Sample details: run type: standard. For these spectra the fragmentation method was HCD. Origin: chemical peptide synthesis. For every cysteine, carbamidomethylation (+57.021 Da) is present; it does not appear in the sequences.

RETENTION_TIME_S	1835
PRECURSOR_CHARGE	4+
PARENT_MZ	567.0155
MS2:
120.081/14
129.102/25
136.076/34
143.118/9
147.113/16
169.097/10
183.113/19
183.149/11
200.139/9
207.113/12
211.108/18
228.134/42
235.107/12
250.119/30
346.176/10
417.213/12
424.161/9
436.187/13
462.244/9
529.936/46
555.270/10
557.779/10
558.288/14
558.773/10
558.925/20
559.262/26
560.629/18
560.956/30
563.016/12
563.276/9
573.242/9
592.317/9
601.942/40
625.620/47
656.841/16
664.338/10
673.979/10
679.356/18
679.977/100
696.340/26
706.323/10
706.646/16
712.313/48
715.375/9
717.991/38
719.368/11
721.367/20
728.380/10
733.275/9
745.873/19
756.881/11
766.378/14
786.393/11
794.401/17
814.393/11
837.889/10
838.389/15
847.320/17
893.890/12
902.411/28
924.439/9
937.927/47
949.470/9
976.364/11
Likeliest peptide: LNYAETRLSQLENCHCEK, 99%
Molecular formula: C93H149N29O33S2; Intensity explained: 51%; Cleavages seen: 11 of 17
Assignments: 679.977: y16+++; 625.620: y15+++; 937.927: y15++; 228.134: b2+; 601.942: y14+++; 717.991: y17+++; 136.076: Imm-Y; 902.411: y14++; 559.262: y13+++ isotope; 129.102: y1-H2O+; 558.925: y13+++; 211.108: b2-NH3+; 847.320: y6+; 147.113: y1+; 838.389: b14-NH3++; 436.187: y3+; 207.113: int YA-CO; 235.107: int YA; 893.890: y14-NH3++; 976.364: y7+; 837.889: y13++; 573.242: y4+; 200.139: a2+; 424.161: y6++; 733.275: y5+